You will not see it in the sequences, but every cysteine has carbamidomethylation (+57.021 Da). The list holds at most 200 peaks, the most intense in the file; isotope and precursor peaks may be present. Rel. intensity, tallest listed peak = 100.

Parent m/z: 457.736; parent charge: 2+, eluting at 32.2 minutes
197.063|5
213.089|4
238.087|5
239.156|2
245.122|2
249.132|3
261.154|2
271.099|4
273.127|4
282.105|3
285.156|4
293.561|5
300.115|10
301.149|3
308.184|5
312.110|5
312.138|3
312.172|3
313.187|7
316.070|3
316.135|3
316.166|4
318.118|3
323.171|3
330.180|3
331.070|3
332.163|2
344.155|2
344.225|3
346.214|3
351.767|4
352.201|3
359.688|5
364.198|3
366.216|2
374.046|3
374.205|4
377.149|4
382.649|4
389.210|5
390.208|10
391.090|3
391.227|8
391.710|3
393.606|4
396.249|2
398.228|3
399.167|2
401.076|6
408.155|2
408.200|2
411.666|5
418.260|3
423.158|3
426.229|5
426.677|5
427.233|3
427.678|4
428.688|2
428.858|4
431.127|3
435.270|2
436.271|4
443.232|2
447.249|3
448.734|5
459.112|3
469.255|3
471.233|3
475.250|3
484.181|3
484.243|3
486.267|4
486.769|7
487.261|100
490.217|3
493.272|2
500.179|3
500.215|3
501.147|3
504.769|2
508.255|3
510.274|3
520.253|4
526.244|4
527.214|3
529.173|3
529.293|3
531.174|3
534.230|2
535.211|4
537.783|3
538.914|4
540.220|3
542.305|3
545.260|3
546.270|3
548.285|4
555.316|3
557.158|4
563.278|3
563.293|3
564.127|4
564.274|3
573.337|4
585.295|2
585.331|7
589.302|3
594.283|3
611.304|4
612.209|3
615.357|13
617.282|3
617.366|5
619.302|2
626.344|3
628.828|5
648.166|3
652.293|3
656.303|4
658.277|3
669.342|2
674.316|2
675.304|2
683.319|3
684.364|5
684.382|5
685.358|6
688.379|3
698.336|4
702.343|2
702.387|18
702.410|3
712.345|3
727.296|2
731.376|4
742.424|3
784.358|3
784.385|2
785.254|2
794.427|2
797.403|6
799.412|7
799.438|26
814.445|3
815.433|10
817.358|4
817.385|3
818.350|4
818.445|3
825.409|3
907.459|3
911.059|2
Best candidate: DPSKPGTGR
Confidence: firm
Close rivals: none
Calculated mass: 913.4617 Da; Protein: Aminoacyl peptidase (CCNA_02753, A0A0H3C9W9); Observed mass: 913.457 Da
Interpreted peaks: y4 390.208 | y5 487.261 | y6 615.357 | y6++ 308.184 | y7 702.387 | y8 799.438 | b2 213.089 | b3 300.115 | y3-NH3 316.166 | y5-H2O 469.255 | y7-H2O 684.382 | y7-NH3 685.358 | y8-NH3++ 391.710 | b3-H2O 282.105 | b6-H2O 564.274 | parent-H2O++ 448.734 | int PSK 313.187

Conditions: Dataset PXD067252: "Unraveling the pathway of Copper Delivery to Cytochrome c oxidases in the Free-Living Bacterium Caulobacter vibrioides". The sample derives from Caulobacter vibrioides NA1000. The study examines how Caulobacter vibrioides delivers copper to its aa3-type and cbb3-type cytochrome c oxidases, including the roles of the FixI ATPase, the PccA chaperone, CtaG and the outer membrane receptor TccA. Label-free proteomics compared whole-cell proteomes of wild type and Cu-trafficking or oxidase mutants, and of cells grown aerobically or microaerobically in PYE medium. Experimental condition: strain: NA1000; material: whole cells. Digested with trypsin. Spectrometer: timsTOF Pro.